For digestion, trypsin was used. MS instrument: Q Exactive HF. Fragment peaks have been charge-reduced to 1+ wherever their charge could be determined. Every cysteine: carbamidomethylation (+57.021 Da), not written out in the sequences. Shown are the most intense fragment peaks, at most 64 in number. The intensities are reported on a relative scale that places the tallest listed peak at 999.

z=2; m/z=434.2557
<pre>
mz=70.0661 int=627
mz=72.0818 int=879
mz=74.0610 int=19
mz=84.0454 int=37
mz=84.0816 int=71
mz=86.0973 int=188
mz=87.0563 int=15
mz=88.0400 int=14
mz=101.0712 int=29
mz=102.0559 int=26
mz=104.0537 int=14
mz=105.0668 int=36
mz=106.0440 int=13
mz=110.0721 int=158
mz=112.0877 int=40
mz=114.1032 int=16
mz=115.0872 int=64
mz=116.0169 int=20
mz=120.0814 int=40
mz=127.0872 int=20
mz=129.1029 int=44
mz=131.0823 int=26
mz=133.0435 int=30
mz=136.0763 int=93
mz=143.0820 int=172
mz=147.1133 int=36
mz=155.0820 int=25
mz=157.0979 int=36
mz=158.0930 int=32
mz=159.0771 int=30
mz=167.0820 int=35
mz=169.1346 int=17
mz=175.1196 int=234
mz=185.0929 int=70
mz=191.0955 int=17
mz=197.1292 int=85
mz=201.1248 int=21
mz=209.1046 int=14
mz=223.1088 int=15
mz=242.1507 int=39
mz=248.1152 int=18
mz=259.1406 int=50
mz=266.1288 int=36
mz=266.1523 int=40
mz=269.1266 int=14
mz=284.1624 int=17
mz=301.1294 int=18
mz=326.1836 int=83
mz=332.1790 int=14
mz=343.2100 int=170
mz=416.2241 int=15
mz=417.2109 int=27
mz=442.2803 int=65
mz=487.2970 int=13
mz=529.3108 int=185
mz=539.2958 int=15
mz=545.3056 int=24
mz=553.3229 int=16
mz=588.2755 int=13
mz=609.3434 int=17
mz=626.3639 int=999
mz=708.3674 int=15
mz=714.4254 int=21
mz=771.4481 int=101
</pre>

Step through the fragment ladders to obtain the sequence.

The 2+ precursor ion, m/z 434.2557, has neutral mass 866.497 Da.

Here is the y series, read from the C-terminus and starting from water plus a proton (19.018):
y1 175.1196: +156.1018 = R
y3 343.2100: +168.0904 = possibly A + P
y4 442.2803: +99.0703 = V
y5 529.3108: +87.0305 = S
y6 626.3639: +97.0531 = P
How far from the last y ion to MH+? 241.14 = possibly L/I + Q

b series (read from the N-terminus; start 1.007, a proton):
b2 143.0820: +142.0747 = maybe A + A
b3 242.1507: +99.0687 = V

Partial sequence: [142.0747]VPSV[168.0904]R.

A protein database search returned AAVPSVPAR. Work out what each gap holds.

Gap 142.0747 -> AA (142.074)
Gap 168.0904 -> PA (168.090)
The whole peptide comes to 866.497 Da, against 866.497 measured.

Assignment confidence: high, 99%
Assignments: 626.3639 is y6+, 72.0818 is immonium V, 70.0661 is immonium P, 175.1196 is y1+, 529.3108 is y5+, 143.0820 is b2+, 343.2100 is y3+, 197.1292 is internal VP, 326.1836 is y3-NH3+, 185.0929 is internal PS, 442.2803 is y4+, 115.0872 is a2+, 266.1523 is internal VPS-H2O, 112.0877 is immonium R-NH3, 242.1507 is b3+, 157.0979 is internal PS-CO, 167.0820 is internal PS-H2O, 158.0930 is y1-NH3+, 169.1346 is internal VP-CO, 609.3434 is y6-NH3+, 284.1624 is internal VPS